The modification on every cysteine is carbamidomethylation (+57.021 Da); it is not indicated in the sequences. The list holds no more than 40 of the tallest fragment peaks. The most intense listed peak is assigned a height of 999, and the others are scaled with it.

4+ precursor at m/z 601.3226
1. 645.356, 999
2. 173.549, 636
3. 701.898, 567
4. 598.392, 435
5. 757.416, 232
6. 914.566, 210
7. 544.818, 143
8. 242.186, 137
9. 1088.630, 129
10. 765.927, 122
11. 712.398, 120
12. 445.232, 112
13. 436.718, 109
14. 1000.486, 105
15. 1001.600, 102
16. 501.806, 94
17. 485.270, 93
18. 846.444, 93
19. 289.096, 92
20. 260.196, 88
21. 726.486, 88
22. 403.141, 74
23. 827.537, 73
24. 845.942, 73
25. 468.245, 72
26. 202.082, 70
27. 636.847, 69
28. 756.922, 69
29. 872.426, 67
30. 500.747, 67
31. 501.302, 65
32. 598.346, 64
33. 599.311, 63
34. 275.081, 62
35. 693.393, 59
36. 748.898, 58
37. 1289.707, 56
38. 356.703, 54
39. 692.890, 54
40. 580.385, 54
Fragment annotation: 260.196 y2 +LK; 598.392 y6; 726.486 y7 +K; 827.537 y8 +T; 914.566 y9 +S; 1001.600 y10 +S; 501.302 y10++; 1088.630 y11 +S; 544.818 y11++; 1289.707 y13 +SN; 645.356 y13++; 701.898 y14++ +L; 765.927 y15++ +Q; 845.942 y16++ +C; 242.186 b2 +LK; 485.270 b4 +EN; 712.398 b6 +IN; 356.703 b6++; 872.426 b7 +C; 436.718 b7++; 1000.486 b8 +Q; 500.747 b8++; 636.847 y13-NH3++; 692.890 y14-H2O++; 756.922 y15-H2O++; 757.416 y15-NH3++; 468.245 b4-NH3; 202.082 int. SN; 275.081 int. NC; 289.096 int. CQ; 403.141 int. NCQ; 693.393 y14-H2O++ iso1; 846.444 y16++ iso1
Ranked matches: {"LKENINCQLSNSSSTKPGALLK": 0.99}
Precursor mass error: -0.9 ppm
Share of listed intensity explained: 82%
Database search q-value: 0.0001
Taxon: Mus musculus
Neutral mass: 2401.261 Da
Order not fixed by the main ion series: L1-K2, E3-N4, I5-N6, S10-N11, P17-L20, L21-K22

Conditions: Sample from Mus musculus. Proteolysis was carried out with trypsin. Mass spectrometer Orbitrap Fusion Lumos, fragmentation HCD.